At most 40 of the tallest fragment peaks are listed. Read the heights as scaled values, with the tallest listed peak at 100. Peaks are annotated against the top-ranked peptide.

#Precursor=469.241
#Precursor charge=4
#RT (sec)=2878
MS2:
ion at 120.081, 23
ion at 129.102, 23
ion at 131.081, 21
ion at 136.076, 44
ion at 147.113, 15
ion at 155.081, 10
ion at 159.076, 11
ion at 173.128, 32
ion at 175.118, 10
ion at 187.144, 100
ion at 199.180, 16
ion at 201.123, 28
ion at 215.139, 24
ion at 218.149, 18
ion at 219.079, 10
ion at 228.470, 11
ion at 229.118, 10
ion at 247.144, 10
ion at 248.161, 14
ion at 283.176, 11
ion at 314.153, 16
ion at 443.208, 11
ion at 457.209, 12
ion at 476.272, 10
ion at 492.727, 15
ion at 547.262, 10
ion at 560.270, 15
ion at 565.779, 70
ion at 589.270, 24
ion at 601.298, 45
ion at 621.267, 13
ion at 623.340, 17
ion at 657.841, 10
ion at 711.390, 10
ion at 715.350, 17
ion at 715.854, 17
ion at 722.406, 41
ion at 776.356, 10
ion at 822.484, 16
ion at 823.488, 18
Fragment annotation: y1+ = 147.113 | y2+ = 218.149 | y11++ = 565.779 | y12++ = 601.298 | y13++ = 657.841 | y14++ = 715.350 | b2+ = 219.079 | b5+ = 560.270 | y1-H2O+ = 129.102 | y2-NH3+ = 201.123 | b3-H2O+ = 314.153 | y14++ 13C = 715.854
ID: MSLIDLAGSERASSTHAK
Conf.: good
Modified residues: none
Chemical formula: C77H132N24O28S
Intensity explained: 34%
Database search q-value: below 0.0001
Protein match: Kinesin-like protein KIF18B (KIF18B, Q86Y91)
Taxon: Homo sapiens

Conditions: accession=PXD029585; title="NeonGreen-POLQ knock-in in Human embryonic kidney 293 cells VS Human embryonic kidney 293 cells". Species of origin: Homo sapiens. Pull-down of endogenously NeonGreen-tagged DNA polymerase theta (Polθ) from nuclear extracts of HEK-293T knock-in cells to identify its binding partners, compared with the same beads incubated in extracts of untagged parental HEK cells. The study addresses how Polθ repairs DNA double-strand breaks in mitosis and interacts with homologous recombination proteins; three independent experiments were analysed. Recorded for this sample: strain: HEK-293T; material: nuclear extract; extract: mNeonGreen-Trap immunoprecipitation. Proteins were cut into peptides with trypsin. Fragmentation by HCD; spectra measured on Orbitrap Exploris 480.